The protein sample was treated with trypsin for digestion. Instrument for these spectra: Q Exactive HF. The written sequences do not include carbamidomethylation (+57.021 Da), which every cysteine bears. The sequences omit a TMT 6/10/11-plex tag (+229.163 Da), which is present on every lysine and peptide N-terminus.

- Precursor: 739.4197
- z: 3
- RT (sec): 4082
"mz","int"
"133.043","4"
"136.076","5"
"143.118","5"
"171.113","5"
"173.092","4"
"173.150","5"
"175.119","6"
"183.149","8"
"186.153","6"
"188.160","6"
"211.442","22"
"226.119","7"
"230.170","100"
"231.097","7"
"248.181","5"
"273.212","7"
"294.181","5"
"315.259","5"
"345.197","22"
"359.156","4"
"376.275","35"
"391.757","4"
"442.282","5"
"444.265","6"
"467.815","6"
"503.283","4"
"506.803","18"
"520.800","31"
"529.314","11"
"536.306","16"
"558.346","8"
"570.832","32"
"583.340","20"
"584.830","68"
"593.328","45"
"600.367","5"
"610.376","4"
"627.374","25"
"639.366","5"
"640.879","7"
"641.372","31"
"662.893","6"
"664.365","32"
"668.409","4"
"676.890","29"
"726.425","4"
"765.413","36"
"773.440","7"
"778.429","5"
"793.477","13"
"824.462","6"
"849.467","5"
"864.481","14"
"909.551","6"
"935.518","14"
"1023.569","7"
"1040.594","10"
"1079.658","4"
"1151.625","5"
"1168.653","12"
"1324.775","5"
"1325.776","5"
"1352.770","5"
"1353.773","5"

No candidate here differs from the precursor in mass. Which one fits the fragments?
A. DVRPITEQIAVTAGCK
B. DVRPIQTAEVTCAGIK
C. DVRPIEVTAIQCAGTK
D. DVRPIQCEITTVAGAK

A
Matching the b and y ions to the spectrum gives 18 for A, 4 for B, 7 for C and 4 for D.

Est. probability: 0.99
Peaks accounted for: 230.170: tag ion, 584.830: b8^2, 593.328: y3, 765.413: y5, 376.275: y1, 664.365: y4, 520.800: b7^2, 641.372: b9^2, 676.890: b10^2, 345.197: b1, 583.340: b3-NH3, 536.306: y2, 864.481: y6, 935.518: y7, 793.477: b5-NH3, 1168.653: b8, 1040.594: b7, 1023.569: b7-NH3, 231.097: int TE, 444.265: b2, 600.367: b3, 143.118: int AV-CO, 1151.625: b8-NH3, 171.113: int AV, 1325.776: a10+i, 1353.773: b10+i, 1324.775: a10, 1352.770: b10, 726.425: b11^2, 173.092: int TA, 359.156: int TEQ, 133.043: C(cam) immonium